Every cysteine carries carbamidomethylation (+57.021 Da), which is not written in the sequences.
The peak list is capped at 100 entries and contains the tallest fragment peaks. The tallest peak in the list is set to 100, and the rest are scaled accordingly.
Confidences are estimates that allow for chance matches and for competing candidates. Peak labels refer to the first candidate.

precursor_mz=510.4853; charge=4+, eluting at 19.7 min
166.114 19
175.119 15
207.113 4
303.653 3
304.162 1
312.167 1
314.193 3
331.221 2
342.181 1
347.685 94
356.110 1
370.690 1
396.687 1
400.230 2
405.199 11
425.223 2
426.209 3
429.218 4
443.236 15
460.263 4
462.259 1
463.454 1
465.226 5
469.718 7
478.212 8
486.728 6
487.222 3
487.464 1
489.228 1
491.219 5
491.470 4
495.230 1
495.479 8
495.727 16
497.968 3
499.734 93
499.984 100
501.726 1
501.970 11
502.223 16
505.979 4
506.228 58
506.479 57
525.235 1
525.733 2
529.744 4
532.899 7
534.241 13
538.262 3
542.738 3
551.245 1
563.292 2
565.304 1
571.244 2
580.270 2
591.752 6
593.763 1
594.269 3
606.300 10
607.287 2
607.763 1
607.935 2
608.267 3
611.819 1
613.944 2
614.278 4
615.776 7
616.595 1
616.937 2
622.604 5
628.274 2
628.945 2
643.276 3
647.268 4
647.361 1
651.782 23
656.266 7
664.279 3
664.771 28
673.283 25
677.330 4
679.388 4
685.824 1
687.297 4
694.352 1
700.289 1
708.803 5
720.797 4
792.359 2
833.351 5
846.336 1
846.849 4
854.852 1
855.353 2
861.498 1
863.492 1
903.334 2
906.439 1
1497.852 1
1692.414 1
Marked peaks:
175.119: y1
331.221: y2
166.114: y2++
460.263: y3
312.167: y4++
347.685: y5++
405.199: y6++
469.718: y7++
534.241: y8++
591.752: y9++
720.797: y11++
532.899: y12+++
571.244: y13+++
443.236: b3
429.218: b6++
486.728: b7++
551.245: b8++
615.776: b9++
673.283: b10++
708.803: b11++
854.852: b13++
314.193: y2-NH3
606.300: y4-NH3
303.653: y4-NH3++
677.330: y5-NH3
792.359: y6-NH3
396.687: y6-NH3++
525.235: y8-H2O++
525.733: y8-NH3++
647.268: y10-H2O++
425.223: b3-H2O
426.209: b3-NH3
478.212: b7-NH3++
542.738: b8-NH3++
664.279: b10-H2O++
664.771: b10-NH3++
700.289: b11-NH3++
846.336: b13-NH3++
505.979: prec-H2O++++
506.228: prec-NH3++++
506.479: prec-NH3++++ M+1
855.353: b13++ M+1
First choice: (+43.01)-KRDREEDEEDAYERR, 0.99
Theoretical neutral mass: 2037.9100 Da; Error: +1.0 ppm; Bond coverage: 12 of 14; Protein: RNA-binding protein 25 (RBM25, P49756); Protein positions: 430-444; Organism: Homo sapiens

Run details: Sample origin: Homo sapiens. The sample: strain: U2OS; treatment: hydroxyurea; time: 24 h; extract: His10-SUMO-2 conjugate purification (denaturing). Proteins were subjected to digestion with trypsin. Fragmentation was carried out by HCD.